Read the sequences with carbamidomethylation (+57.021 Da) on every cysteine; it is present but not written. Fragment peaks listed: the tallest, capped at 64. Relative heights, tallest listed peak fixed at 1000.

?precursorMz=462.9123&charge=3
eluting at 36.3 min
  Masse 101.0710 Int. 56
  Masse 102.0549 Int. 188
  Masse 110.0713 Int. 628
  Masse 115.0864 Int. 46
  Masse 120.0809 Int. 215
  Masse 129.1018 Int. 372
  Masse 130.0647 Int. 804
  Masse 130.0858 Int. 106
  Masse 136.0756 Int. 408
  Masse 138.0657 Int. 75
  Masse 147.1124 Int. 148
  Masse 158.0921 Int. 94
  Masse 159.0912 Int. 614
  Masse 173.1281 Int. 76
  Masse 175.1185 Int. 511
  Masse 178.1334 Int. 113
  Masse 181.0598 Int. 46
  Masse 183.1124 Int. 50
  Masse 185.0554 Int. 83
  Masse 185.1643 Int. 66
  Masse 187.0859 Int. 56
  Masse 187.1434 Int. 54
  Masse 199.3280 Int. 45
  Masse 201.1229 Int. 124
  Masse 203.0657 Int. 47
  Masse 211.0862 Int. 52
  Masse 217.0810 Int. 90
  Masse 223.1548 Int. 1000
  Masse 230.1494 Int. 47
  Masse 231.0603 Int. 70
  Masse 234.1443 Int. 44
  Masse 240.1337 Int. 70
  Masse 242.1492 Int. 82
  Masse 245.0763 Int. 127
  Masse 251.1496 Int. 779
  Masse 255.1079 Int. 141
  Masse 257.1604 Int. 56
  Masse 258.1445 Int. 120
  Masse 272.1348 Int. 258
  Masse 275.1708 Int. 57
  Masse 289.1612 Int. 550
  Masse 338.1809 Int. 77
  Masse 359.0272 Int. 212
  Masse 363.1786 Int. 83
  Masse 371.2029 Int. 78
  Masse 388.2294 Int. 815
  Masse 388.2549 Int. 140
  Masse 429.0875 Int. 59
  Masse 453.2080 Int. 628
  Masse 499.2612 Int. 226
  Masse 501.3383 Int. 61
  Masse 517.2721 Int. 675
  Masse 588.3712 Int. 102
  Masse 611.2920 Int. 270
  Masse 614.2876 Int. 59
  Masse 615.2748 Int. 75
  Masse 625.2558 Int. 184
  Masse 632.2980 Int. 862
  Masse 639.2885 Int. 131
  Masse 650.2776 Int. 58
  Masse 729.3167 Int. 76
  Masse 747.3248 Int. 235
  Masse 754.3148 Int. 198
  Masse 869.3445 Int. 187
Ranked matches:
- TKEYYNSILQK (prob. 0.90)
Explained intensity: 13%
Cleavages seen: 6 of 10
From protein: Putative p30 dbc protein (G4VSY1)
Protein positions: 348-358
Organism: Schistosoma mansoni
Neutral mass: 1385.715 Da
Residues whose order the peaks leave open: T1-K2, E3-N6
Peaks accounted for: 136.0756 = immonium Y, 129.1018 = y1-18, 102.0549 = immonium E, 147.1124 = y1, 388.2549 = y3, 258.1445 = y2-17, 130.0858 = y1-17, 588.3712 = y5, 501.3383 = y4, 275.1708 = y2, 101.0710 = immonium Q, 257.1604 = y2-18, 230.1494 = b2
Likely co-fragmented peptide: HISDWDDEVNR (3+), giving 175.1185 = y1, 251.1496 = b2, 289.1612 = y2, 338.1809 = b3, 388.2294 = y3, 453.2080 = b4, 517.2721 = y4, 632.2980 = y5, 639.2885 = b5, 747.3248 = y6, 754.3148 = b6, 869.3445 = b7

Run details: Source species: Schistosoma mansoni. Sample conditions: material: esophageal fragment of adult worm; time: adult, 45 days after mouse infection. Peptides were produced with trypsin as the protease. Spectra were acquired on Q Exactive HF.